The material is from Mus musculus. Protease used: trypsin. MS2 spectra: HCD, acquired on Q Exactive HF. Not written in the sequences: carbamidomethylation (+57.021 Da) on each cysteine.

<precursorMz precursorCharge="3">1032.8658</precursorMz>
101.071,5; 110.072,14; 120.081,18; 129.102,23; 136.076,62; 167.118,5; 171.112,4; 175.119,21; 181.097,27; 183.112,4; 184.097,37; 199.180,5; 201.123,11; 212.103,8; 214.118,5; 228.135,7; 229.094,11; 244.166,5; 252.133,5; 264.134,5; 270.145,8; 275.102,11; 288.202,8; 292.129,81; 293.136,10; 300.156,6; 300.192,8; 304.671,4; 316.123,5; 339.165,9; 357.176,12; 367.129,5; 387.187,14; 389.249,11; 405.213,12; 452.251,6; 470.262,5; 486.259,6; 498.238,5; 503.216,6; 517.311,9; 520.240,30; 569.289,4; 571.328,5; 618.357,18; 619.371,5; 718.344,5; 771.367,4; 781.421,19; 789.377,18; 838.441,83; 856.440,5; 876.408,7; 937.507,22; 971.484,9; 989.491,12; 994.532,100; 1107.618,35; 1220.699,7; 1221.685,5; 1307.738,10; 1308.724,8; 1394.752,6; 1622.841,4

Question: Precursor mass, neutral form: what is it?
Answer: Evaluating 3 × (m/z − 1.00728) gives 3095.576 Da.

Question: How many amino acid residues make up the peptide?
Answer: Its length is 28 residues.

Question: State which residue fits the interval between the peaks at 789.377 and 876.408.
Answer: The difference is 87.031, which corresponds to serine (S), residue mass 87.032.

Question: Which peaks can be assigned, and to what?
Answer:
imm(Q): 101.071
imm(Y): 136.076
internal IG: 171.112
y1: 175.119
internal SI-H2O: 183.112
internal SI: 201.123
internal VN: 214.118
internal NN: 229.094
internal PTA-H2O: 252.133
a2: 264.134
internal PTA: 270.145
b2-NH3: 275.102
y2: 288.202
b2: 292.129
internal AK(succ): 300.156
internal NNS: 316.123
internal QLD: 357.176
internal SAK(succ): 387.187
y3: 389.249
b3: 405.213
internal PTASI: 470.262
internal SAK(succ)V: 486.259
b4-NH3: 503.216
y4: 517.311
b4: 520.240
y5: 618.357
b6: 718.344
b7-H2O: 771.367
y6: 781.421
b7: 789.377
y7: 838.441
b8: 876.408
y8: 937.507
b9-H2O: 971.484
b9: 989.491
y9: 994.532
y10: 1107.618
y11: 1220.699
y12: 1307.738
y13: 1394.752
y15: 1622.841

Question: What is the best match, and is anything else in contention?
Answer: YQLDPTASISAK(succ)VNNSSLIGVGYTQTLR - highly likely, 90%

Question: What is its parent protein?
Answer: Non-selective voltage-gated ion channel VDAC2 (Vdac2, Q60930), residues 237 to 264.

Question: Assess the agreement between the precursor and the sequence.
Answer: That is an error of -0.6 ppm, since the calculated m/z is 1032.8664.

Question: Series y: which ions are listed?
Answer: y1, y2, y3, y4, y5, y6, y7, y8, y9, y10, y11, y12, y13 and y15.